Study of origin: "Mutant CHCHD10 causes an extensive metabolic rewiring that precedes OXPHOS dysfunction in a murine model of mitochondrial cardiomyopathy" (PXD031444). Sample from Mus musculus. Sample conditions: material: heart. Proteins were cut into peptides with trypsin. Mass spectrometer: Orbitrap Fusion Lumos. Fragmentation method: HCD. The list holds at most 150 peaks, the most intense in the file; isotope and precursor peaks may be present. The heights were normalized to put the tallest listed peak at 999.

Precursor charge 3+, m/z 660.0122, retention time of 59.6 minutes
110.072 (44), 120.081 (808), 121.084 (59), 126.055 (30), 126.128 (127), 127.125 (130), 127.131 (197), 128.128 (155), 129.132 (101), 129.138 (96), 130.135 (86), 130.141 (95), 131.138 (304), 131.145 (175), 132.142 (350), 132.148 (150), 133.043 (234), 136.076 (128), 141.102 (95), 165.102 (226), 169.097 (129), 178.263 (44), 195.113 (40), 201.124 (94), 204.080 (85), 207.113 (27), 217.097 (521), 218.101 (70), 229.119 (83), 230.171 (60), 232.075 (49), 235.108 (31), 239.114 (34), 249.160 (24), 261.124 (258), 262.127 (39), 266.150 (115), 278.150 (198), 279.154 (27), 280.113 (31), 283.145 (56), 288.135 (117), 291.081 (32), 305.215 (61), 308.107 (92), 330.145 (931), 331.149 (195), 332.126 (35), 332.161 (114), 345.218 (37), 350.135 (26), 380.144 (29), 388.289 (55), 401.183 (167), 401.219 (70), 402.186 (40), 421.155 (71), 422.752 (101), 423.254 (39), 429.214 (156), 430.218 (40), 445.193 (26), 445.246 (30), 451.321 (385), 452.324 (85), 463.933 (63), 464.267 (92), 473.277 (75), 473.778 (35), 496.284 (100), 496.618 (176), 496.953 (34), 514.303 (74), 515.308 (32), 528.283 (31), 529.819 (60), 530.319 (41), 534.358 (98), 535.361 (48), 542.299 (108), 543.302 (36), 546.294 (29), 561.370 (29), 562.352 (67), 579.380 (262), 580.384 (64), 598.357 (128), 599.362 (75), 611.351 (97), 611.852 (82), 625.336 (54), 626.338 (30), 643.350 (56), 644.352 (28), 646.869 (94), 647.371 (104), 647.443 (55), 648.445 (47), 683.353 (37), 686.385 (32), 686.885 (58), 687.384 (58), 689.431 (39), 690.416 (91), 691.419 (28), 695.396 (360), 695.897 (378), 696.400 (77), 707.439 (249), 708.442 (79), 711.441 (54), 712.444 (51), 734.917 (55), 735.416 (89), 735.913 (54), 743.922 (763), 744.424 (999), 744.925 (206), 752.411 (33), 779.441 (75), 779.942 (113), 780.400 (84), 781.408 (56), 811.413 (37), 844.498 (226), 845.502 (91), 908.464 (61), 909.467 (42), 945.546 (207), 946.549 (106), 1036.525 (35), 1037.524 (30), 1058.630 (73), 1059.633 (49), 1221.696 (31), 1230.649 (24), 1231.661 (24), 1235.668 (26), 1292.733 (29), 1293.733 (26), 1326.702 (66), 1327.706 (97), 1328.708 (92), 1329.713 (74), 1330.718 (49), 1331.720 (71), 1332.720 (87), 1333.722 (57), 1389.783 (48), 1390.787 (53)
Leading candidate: (+42.01)-AFC(+57.02)APPAYLTHQQK(+304.21) [high]
Molecular formula: C84[13C]7H137N21[15N]2O24S
Calculated mass: 1977.0103 Da
Matched intensity: 64%
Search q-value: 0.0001
Protein: NADH dehydrogenase [ubiquinone] 1 beta subcomplex subunit 9 (Ndufb9, Q9CQJ8)
Position in protein: 2-15
Neutral mass: 1977.015 Da
Matched peaks:
- y1, 451.32
- y2, 579.38
- y3, 707.44
- y4, 844.50
- y4++, 422.75
- y5, 945.55
- y5++, 473.28
- y6, 1058.63
- y6++, 529.82
- y7, 1221.70
- y7++, 611.35
- y8, 1292.73
- y8++, 646.87
- y9, 1389.78
- y9++, 695.40
- y10++, 743.92
- y11++, 779.44
- b2, 261.12
- b3, 421.16
- y2-H2O, 561.37
- y2-NH3, 562.35
- y3-H2O, 689.43
- y3-NH3, 690.42
- y5-H2O++, 464.27
- y9-H2O++, 686.39
- y9-NH3++, 686.89
- y10-H2O++, 734.92
- y10-NH3++, 735.42
- APP internal, 266.15
- PAY internal, 332.16
- PPAY internal, 429.21
- PAYL internal, 445.25
- PPAYL internal, 542.30
- PAYLT internal, 546.29
- PPAYLT internal, 643.35
- PAYLTH internal, 683.35
- Imm-H, 110.07
- Imm-F, 120.08
- Imm-C(cam), 133.04
- Imm-Y, 136.08
- intact tag, 305.22
- reporter, 126.13
- reporter, 127.13
- reporter, 127.13
- reporter, 128.13
- reporter, 129.13
- reporter, 129.14
- reporter, 130.14
- reporter, 130.14
- reporter, 131.14
- reporter, 131.15
- reporter, 132.14
- reporter, 132.15
- Imm-F 13C, 121.08
- b2 13C, 262.13
- y4++ 13C, 423.25
- PPAY internal 13C, 430.22
- y1 13C, 452.32
- y5++ 13C, 473.78
- y6++ 13C, 530.32
- PPAYL internal 13C, 543.30
- y2 13C, 580.38
- y7++ 13C, 611.85
- PPAYLT internal 13C, 644.35
- y8++ 13C, 647.37
- y9-NH3++ 13C, 687.38
- y3-NH3 13C, 691.42
- y9++ 13C, 695.90
- y9++ 13C2, 696.40
- y3 13C, 708.44
- y10-NH3++ 13C, 735.91
- y10++ 13C, 744.42
- y10++ 13C2, 744.93
- y11++ 13C, 779.94
- y4 13C, 845.50
- y5 13C, 946.55
- y6 13C, 1059.63
- y8 13C, 1293.73
- y9 13C, 1390.79